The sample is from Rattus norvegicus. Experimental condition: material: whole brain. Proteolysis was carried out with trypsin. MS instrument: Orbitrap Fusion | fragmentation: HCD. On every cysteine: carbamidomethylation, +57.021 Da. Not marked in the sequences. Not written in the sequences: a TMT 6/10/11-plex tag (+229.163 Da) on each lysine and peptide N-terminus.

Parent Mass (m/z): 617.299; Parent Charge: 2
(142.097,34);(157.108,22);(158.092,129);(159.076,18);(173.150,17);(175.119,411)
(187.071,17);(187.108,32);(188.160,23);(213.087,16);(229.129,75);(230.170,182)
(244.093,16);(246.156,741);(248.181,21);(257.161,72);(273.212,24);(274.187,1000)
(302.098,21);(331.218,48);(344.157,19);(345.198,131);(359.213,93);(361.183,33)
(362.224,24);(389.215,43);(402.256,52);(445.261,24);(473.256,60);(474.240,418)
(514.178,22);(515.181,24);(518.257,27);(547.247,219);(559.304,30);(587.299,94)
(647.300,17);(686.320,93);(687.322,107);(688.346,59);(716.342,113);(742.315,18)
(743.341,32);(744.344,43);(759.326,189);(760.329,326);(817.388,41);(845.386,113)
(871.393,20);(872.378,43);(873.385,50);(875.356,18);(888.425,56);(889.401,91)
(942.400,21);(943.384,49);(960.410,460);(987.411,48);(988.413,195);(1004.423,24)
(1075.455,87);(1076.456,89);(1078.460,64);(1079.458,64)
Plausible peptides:
1. DQNEEDVR	high
Modifications: only the fixed ones
Calculated mass: 1232.5836 Da
Intensity explained: 48%
Bond coverage: 7 of 7
From protein: Cathepsin S (Ctss, Q02765)
Annotation: 274.187 y2+, 960.410 b6+, 175.119 y1+, 230.170 cleaved tag, 345.198 b1+, 158.092 y1-NH3+, 845.386 b5+, 716.342 b4+, 587.299 b3+, 889.401 y7+, 257.161 y2-NH3+, 473.256 b2+, 688.346 a4+, 943.384 b6-NH3+, 389.215 y3+, 872.378 y7-NH3+, 817.388 a5+, 559.304 a3+, 518.257 y4+, 445.261 a2+, 157.108 y1-H2O+, 942.400 b6-H2O+, 871.393 y7-H2O+, 647.300 y5+, 244.093 int NE